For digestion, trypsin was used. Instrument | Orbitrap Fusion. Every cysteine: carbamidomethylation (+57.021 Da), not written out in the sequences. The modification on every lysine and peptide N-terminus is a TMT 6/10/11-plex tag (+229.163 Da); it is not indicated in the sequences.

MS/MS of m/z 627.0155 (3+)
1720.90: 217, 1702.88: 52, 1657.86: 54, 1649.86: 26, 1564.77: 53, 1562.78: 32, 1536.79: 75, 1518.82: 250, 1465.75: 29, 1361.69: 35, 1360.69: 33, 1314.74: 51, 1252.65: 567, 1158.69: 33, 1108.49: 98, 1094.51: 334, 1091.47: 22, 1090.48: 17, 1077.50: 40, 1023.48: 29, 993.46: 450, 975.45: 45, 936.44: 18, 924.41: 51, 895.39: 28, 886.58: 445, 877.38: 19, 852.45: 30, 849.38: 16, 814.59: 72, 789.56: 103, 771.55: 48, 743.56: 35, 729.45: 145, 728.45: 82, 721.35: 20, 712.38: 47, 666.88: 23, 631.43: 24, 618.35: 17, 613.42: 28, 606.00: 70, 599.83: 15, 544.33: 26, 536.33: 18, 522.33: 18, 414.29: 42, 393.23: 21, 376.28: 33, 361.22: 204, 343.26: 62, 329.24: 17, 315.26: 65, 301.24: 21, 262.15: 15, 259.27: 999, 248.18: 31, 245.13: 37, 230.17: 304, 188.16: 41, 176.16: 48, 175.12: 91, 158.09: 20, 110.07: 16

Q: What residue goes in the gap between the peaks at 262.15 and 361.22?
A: Peak-to-peak difference 99.07; matches valine (V), residue mass 99.07.

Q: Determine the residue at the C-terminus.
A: Arginine (R).

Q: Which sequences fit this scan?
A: IAKN(deam)GGASSSADVSR 99%

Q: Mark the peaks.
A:
- 175.12: y1
- 262.15: y2
- 361.22: y3
- 721.35: y7
- 936.44: y10
- 993.46: y11
- 1108.49: y12
- 1465.75: y13
- 1536.79: y14
- 343.26: b1
- 414.29: b2
- 771.55: b3
- 886.58: b4
- 536.33: b7++
- 1158.69: b8
- 666.88: b10++
- 1518.82: b12
- 158.09: y1-NH3
- 245.13: y2-NH3
- 975.45: y11-H2O
- 1090.48: y12-H2O
- 1091.47: y12-NH3
- 1314.74: b10-H2O
- 315.26: a1
- 743.56: a3
- 544.33: internal AKN(deam)
- 230.17: whole tag

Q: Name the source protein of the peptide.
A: ATP-dependent protease ATPase subunit ClpY (clpY, P39778), residues 284 to 298.